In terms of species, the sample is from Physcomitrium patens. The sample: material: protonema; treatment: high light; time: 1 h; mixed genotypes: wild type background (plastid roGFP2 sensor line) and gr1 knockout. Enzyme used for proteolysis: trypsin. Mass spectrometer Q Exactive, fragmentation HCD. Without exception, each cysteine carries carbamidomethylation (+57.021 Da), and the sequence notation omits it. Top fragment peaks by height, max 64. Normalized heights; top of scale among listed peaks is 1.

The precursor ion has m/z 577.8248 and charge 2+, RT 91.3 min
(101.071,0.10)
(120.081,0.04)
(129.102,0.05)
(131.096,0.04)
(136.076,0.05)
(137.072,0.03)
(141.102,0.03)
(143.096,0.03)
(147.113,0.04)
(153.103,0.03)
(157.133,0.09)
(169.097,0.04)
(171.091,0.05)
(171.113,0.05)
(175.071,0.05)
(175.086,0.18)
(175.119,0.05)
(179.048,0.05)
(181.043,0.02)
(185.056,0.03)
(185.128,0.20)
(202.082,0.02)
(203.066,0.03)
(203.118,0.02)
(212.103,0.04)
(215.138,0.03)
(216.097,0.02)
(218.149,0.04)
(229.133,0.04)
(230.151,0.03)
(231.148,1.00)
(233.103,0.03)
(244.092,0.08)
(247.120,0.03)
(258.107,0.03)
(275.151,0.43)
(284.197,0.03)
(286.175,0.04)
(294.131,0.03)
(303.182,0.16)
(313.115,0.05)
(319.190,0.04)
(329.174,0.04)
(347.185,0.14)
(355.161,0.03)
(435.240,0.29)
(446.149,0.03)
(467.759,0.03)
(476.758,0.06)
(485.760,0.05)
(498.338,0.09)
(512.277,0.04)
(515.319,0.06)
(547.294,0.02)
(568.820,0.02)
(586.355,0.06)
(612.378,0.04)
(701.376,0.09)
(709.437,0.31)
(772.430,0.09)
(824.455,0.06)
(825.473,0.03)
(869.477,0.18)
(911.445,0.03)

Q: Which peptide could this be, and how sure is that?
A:
1. LATPADAPSIAK 99%

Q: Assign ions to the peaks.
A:
y1-H2O: 129.102
y1: 147.113
a2: 157.133
b2: 185.128
y2: 218.149
ADA internal: 258.107
b3: 286.175
PADA internal: 355.161
y9^2: 435.240
y10-H2O^2: 476.758
y10^2: 485.760
y11-H2O^2: 512.277
y5: 515.319
p-H2O^2: 568.820
y6: 586.355
y7: 701.376
y8: 772.430
y9: 869.477
Likely also present: DSQDPNPLIR/2 at m/z 577.79, with y1 175.119, b2 203.066, b4 446.149, y4 498.338, y5 612.378, y6 709.437